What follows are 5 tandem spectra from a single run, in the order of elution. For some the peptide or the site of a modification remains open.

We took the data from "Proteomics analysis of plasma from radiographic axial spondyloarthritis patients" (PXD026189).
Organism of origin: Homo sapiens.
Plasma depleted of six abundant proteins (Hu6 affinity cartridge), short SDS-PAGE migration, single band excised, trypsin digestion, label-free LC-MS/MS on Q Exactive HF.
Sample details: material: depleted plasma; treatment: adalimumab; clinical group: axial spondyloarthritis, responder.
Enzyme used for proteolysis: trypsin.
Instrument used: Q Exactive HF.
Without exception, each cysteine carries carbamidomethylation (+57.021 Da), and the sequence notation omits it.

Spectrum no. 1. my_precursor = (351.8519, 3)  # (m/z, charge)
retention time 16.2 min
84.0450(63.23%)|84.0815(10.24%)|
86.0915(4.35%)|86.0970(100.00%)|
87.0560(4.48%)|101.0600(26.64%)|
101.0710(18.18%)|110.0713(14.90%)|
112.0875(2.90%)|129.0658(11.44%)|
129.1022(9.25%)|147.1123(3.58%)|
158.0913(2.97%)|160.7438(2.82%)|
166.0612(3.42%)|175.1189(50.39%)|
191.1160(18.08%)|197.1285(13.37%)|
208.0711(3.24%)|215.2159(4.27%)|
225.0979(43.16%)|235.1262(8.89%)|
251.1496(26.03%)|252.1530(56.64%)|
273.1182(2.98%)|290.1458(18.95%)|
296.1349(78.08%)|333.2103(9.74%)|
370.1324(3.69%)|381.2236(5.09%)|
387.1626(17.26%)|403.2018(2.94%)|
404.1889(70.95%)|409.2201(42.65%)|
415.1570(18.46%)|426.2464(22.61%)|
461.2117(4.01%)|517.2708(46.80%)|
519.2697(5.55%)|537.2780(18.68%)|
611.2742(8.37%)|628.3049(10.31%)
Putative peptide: SHALQLNN[+0.9840]R (prob. 99%)
Chemical formula: C43H72N16O15
Fragment ions: 86.10 is immonium L/I, 296.13 is b3, 404.19 is y3, 84.05 is immonium Q-NH3, 175.12 is y1, 517.27 is y4, 225.10 is b2, 409.22 is b4, 290.15 is y2, 537.28 is b5, 101.07 is immonium Q, 387.16 is y3-NH3, 110.07 is immonium H, 628.30 is y5-NH3, 519.27 is b5-H2O, 381.22 is a4, 87.06 is immonium N, 273.12 is y2-NH3, 158.09 is y1-NH3, 112.09 is immonium R-NH3

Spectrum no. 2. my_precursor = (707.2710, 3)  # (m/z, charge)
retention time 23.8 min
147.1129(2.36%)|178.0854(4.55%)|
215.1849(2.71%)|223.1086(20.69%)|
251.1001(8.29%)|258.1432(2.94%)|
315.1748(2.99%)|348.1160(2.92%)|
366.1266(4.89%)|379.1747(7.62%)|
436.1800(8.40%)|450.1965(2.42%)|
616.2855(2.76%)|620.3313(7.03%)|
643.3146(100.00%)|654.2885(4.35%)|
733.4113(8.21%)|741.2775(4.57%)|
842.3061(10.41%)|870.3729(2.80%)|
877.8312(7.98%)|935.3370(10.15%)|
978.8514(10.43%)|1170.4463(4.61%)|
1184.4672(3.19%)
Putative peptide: YSDASDCHGE[+14.0157]DSQAFCEK (prob. 20%); YSDASDCHGED[+14.0157]SQAFCEK (prob. 15%)
Localization is not certain.
Fragment ions (best match): 223.11 is a2, 978.85 is y17^2, 842.31 is y14^2, 935.34 is y16^2, 436.18 is y3, 251.10 is b2, 877.83 is y15^2, 366.13 is b3, 741.28 is y12^2, 654.29 is y5, 1184.47 is y10, 258.14 is y2-H2O, 348.12 is b3-H2O, 147.11 is y1

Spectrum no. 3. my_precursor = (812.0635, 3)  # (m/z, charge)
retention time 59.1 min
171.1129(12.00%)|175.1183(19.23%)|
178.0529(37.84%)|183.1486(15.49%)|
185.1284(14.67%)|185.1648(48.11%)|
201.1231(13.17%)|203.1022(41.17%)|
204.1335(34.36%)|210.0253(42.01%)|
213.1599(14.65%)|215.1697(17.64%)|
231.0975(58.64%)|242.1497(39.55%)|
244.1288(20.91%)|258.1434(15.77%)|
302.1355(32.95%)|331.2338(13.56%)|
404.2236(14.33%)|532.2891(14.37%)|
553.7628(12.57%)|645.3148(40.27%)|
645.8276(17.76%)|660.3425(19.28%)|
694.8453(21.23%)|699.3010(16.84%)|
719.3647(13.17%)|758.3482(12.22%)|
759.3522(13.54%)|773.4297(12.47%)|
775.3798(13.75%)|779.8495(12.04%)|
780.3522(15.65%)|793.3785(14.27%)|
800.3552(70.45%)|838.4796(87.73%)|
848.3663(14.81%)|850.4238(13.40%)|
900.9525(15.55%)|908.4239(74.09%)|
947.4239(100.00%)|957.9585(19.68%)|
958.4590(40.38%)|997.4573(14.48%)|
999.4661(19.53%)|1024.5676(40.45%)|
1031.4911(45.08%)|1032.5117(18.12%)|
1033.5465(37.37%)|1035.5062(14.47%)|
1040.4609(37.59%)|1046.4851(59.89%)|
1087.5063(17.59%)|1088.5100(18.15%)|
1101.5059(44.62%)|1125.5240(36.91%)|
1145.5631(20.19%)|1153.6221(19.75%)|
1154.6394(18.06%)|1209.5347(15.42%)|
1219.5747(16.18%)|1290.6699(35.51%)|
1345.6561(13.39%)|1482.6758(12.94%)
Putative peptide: ALGISPFHEHAEVVFTAN[-17.0265]DSGPR (prob. 65%)
Fragment ions: 947.42 is y9, 800.36 is y8, 1046.49 is y10, 1031.49 is y19-H2O^2, 645.31 is b12^2, 242.15 is b3, 1040.46 is y19^2, 1125.52 is y21^2, 694.85 is b13^2, 1145.56 is y11, 175.12 is y1, 1088.51 is y20-NH3^2, 699.30 is y7, 258.14 is int(GIS), 185.13 is b2, 1345.66 is y13, 1482.68 is y14

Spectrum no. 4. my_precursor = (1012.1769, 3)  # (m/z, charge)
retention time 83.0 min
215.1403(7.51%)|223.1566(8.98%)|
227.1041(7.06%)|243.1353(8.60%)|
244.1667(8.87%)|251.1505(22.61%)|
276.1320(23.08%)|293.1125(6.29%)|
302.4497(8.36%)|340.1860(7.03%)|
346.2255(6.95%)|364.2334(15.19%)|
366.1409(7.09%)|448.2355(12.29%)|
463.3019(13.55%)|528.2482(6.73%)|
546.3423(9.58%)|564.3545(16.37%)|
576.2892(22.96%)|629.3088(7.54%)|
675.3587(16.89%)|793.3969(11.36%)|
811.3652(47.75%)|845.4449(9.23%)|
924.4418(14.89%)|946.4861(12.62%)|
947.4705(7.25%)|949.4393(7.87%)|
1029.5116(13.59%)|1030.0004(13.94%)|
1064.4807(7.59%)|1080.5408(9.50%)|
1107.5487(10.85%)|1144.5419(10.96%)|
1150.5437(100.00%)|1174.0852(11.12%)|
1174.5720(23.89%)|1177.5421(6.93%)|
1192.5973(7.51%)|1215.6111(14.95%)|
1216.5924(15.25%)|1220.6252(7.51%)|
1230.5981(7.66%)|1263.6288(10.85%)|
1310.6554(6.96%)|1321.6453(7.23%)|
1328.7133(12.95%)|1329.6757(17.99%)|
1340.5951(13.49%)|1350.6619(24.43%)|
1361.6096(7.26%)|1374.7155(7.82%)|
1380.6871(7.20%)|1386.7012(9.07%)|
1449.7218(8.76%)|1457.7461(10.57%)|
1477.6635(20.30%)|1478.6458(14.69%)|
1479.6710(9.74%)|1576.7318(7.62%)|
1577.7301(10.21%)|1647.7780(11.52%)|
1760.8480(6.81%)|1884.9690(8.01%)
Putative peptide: FQVDN[+0.9840]NN[+0.9840]RLLLQQVSLPELPGEYSMK (prob. 25%); FQVDNN[+0.9840]N[+0.9840]RLLLQQVSLPELPGEYSMK (prob. 20%); FQVDN[+0.9840]N[+0.9840]NRLLLQQVSLPELPGEYSMK (prob. 15%); FQVDNNN[+0.9840]RLLLQ[+0.9840]QVSLPELPGEYSMK (prob. 10%)
Localization is not certain.
Fragment ions (best match): 1150.54 is y10, 811.37 is y7, 1350.66 is y12, 276.13 is b2, 1329.68 is b11, 1216.59 is b10, 924.44 is y8, 793.40 is b13^2, 1263.63 is y11, 1457.75 is b12, 1449.72 is y13, 1884.97 is b16, 1321.65 is y23-H2O^2, 340.19 is int(LPE), 528.25 is y4

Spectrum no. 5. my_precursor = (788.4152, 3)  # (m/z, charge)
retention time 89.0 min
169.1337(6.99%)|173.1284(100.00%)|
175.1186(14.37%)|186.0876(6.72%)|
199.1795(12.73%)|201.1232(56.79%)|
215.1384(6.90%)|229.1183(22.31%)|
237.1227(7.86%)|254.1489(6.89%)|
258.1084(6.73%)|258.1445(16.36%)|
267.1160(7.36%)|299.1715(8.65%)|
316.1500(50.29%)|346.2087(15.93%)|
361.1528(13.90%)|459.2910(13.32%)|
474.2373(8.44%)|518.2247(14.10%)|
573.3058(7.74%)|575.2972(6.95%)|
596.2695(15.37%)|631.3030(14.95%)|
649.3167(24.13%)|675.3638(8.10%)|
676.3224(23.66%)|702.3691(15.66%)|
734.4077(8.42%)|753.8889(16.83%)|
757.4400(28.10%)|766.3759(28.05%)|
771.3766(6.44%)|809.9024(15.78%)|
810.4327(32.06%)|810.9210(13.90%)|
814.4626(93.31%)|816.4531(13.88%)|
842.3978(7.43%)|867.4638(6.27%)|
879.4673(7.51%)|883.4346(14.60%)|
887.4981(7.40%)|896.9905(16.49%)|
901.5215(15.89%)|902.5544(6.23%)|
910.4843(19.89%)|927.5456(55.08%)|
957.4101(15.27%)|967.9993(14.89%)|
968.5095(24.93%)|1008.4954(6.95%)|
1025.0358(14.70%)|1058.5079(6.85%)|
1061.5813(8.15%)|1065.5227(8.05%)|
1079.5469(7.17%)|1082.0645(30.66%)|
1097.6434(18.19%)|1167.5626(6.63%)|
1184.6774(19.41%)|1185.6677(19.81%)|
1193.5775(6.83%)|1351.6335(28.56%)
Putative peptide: SLDLDSIIAEVKAQYE[+14.0157]DIAQK (prob. 45%); SLDLDSIIAEVKAQYED[+14.0157]IAQK (prob. 35%)
Localization is not certain.
Fragment ions (best match): 173.13 is a2, 201.12 is b2, 316.15 is b3, 810.43 is y14^2, 1082.06 is y19^2, 968.51 is y17^2 M+1, 910.48 is y16^2, 753.89 is y13^2, 258.14 is y2-NH3, 346.21 is y3, 631.30 is b6, 968.00 is y17^2, 459.29 is y4, 1079.55 is y9, 1008.50 is y8